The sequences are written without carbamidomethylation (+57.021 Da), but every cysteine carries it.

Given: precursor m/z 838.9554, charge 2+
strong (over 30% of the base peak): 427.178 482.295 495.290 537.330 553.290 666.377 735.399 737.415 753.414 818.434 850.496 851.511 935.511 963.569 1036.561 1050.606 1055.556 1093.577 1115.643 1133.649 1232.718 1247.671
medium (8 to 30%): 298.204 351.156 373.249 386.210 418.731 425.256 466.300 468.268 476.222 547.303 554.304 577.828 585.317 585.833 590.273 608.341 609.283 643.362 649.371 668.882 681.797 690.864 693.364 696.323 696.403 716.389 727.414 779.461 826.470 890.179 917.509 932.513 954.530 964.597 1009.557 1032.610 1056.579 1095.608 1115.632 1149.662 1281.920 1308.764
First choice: LALPAAAELLSTVTGYS (0.90)
PTMs: none; Molecular formula: C76H125N17O25; Explained intensity: 32%; Bond coverage: 8 of 16; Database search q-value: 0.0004; Specificity: one end was not made by the enzyme; Order not shown by the fragments: L1-L3, P4-A5, A7-E8, T12-V13, T14-S17
Peak annotations: 298.204 b(3); 427.178 y(4); 466.300 b(5); 537.330 b(6); 553.290 internal PAAAEL; 609.283 y(6)-H2O; 696.323 y(7)-H2O; 737.415 b(8); 850.496 b(9); 963.569 b(10); 1032.610 b(11)-H2O; 1050.606 b(11); 1133.649 b(12)-H2O; 1232.718 b(13)-H2O

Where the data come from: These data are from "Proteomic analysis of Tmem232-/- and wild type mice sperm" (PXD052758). The specimen is from Mus musculus. Recorded for this sample: material: sperm from caudal epididymis; time: 8 weeks old; multiplexed genotypes: Tmem232 knockout and wild type. Protease: trypsin. Instrument = timsTOF Pro. Charge deconvolution was applied to those fragments whose charge was readable.